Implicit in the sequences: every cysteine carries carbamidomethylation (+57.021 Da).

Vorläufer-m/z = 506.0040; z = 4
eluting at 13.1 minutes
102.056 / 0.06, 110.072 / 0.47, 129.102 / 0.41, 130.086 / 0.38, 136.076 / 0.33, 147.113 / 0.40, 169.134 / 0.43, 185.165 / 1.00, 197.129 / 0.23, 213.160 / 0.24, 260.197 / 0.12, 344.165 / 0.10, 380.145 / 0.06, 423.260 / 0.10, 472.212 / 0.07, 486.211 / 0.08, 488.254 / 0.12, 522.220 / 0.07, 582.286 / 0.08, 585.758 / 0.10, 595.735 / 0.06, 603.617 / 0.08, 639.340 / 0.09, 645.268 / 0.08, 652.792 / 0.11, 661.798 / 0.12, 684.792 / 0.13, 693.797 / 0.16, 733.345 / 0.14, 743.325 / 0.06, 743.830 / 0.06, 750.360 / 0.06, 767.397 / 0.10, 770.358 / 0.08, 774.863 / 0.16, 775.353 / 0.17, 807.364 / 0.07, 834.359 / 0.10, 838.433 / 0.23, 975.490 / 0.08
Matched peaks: y1+ = 147.113, y2+ = 260.197, y3+ = 423.260, y5+ = 639.340, y6+ = 767.397, y7+ = 838.433, y8+ = 975.490, y8++ = 488.254, y12++ = 733.345, y15+++ = 603.617, b2+ = 213.160, y1-H2O+ = 129.102, y1-NH3+ = 130.086, y6-NH3+ = 750.360, a2+ = 185.165, int(PV-CO) = 169.134, int(PV) = 197.129, int(PVM(+15.99)) = 344.165, int(SEY) = 380.145, Imm-E = 102.056, Imm-H = 110.072, Imm-Y = 136.076
Best match: VLPVM(+15.99)HESHHAQSEYIK, 99%
Mods: oxidation on M5; Formula: C89H137N25O27S; Calculated mass: 2019.9836 Da; Error: +1.6 ppm; Share of listed intensity explained: 75%; Source protein: Coiled-coil domain-containing protein 77 (CCDC77, Q9BR77); Organism: Homo sapiens; Stretches of unproven order: V1-L2, P3-M5, H6-H9, S13-E14

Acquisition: Species sampled: Homo sapiens. Protease for the digest: trypsin. These are HCD spectra.